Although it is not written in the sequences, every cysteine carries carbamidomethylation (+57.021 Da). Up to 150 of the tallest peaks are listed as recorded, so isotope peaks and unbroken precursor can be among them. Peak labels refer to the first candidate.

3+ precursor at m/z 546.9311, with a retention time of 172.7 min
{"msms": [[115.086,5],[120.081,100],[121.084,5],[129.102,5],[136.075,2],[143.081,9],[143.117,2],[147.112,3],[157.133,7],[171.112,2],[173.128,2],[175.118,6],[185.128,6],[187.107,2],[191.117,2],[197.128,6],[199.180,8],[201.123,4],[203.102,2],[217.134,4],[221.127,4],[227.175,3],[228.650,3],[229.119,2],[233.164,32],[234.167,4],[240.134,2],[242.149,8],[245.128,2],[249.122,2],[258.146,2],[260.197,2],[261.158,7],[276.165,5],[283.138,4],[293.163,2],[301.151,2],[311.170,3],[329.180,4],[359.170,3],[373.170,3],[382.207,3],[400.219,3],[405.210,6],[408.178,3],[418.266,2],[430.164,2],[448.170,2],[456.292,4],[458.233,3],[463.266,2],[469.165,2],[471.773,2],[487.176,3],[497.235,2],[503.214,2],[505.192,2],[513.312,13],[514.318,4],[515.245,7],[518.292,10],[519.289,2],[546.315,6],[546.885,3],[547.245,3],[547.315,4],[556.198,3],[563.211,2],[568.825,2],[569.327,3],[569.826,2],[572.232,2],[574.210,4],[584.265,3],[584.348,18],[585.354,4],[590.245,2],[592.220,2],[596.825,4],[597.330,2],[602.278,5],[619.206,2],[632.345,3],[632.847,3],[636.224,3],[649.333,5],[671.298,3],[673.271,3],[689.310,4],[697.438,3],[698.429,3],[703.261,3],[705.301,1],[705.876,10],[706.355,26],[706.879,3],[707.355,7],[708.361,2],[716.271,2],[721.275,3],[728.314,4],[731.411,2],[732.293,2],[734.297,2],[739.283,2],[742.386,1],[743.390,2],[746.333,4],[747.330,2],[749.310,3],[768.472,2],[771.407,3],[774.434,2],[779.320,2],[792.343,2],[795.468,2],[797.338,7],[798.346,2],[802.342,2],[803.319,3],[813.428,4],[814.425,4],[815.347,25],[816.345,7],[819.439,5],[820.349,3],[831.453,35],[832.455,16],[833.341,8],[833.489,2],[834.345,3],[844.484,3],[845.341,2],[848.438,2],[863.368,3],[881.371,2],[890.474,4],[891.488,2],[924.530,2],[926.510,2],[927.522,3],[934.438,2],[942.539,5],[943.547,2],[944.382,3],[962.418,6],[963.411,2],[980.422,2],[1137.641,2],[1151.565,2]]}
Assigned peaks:
| m/z | ion |
|---|---|
| 706.36 | y6 |
| 518.29 | y4 |
| 707.36 | y6 M+1 |
| 175.12 | y1 |
| 405.21 | y3 |
| 649.33 | y5 |
| 276.17 | y2 |
| 819.44 | y7 |
| 890.47 | y8 |
| 820.35 | b8 |
| 636.22 | b6 |
| 749.31 | b7 |
| 803.32 | b8-NH3 |
| 802.34 | b8-H2O |
| 708.36 | y6 M+2 |
| 619.21 | b6-NH3 |
| 732.29 | b7-NH3 |
Putative IDs:
#1 ANETM(diox)GIALGMIETR (confidence 0.30)

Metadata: Peptides were generated by digestion with trypsin. Peptides were fragmented with HCD and the spectra were recorded on Q Exactive.